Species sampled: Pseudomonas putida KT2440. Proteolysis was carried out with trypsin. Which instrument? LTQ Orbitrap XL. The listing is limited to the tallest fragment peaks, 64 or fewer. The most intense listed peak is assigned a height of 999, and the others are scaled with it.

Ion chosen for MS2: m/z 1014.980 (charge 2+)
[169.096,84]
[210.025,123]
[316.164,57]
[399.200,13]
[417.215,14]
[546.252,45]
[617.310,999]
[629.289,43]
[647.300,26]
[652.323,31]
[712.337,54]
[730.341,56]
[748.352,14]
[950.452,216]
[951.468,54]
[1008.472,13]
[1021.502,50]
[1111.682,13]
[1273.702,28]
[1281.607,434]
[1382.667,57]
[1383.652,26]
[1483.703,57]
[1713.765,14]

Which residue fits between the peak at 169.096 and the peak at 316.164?
With a residue mass of 147.068, phenylalanine (F) matches the gap of 147.068.

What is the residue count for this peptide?
Number of residues: 19.

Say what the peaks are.
y6 652.323
y9 950.452
y10 1021.502
y12 1281.607
y13 1382.667
y14 1483.703
y16 1713.765
b2 169.096
b3 316.164
b4 417.215
b5 546.252
b6 647.300
b7 748.352
b9 1008.472
b4-H2O 399.200
b6-H2O 629.289
b7-H2O 730.341

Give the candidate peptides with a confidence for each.
  PAFTETTPYAPNSPYSASK | 99%

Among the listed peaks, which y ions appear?
y6, y9, y10, y12, y13, y14 and y16.

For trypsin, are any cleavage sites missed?
None.

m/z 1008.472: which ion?
m/z 1008.472 is assigned as b9, that is, the first 9 residues (PAFTETTPY), charge 1+.